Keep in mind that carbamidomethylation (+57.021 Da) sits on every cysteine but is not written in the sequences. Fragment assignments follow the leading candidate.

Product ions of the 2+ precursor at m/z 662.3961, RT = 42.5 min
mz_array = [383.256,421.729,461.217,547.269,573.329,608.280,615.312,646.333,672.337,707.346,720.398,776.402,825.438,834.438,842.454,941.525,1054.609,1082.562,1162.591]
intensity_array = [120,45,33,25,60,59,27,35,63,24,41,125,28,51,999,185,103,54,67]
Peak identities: y4 at 547.27, y5 at 646.33, y7 at 842.45, y7++ at 421.73, y8 at 941.53, y9 at 1054.61, y7-NH3 at 825.44
Ranking:
1) GVLLVPVVWGER - 0.90
Modified residues: none | Theoretical neutral mass: 1322.7711 Da | Error: +5.0 ppm | Bonds covered: 5 of 11 | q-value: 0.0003 | Precursor neutral mass: 1322.778 Da | Stretches of unproven order: G1-L3, P6-V7, W9-R12
Probable co-eluting peptide: EITFNFPTIDK, 2+, precursor 662.85. Ions: y5 at 573.33, y6 at 720.40, y7 at 834.44, y9 at 1082.56

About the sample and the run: Sample: Arabidopsis thaliana. Sample conditions: strain: Col-0; time: 2.5 weeks growth; medium: soil, 16 hour photoperiod. The protease used was trypsin. Mass spectrometer: Q Exactive.